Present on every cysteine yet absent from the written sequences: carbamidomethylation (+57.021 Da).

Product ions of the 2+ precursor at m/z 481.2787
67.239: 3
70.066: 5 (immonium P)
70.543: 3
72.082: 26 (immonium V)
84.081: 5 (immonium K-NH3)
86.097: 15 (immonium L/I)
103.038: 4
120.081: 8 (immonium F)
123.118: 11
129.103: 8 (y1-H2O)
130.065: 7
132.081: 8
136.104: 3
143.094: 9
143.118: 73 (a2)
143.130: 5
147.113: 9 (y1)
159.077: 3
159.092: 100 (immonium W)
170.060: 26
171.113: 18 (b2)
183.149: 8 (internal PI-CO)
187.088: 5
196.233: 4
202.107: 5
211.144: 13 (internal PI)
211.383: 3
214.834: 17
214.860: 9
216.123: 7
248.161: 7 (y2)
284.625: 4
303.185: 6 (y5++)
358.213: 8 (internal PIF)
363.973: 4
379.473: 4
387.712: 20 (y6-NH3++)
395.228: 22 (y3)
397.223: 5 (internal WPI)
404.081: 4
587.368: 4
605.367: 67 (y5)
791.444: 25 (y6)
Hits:
#1 AVWPIFTK	95%
PTMs: none
Elemental formula: C49H72N10O10
Calculated mass: 960.5433 Da
Error: -0.5 ppm
Matched intensity: 74%
Protein's organism: Saccharomyces cerevisiae
Observed mass: 960.543 Da
Residues whose order the peaks leave open: A1-V2, P4-I5

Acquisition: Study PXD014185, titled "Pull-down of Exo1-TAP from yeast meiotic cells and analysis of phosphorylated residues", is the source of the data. Sample organism: Saccharomyces cerevisiae. Experimental condition: strain: VBD2070; material: meiotic cells; genotype: ndt80 deletion, Exo1-TAP, inducible CDC5; treatment: CDC5 induction; time: 8 h 15 min in meiosis (1 h 15 min after CDC5 induction); medium: sporulation medium; extract: Exo1-TAP pull-down, excised gel band. Peptides were generated by digestion with trypsin. Mass spectrometer Q Exactive HF-X, fragmentation HCD.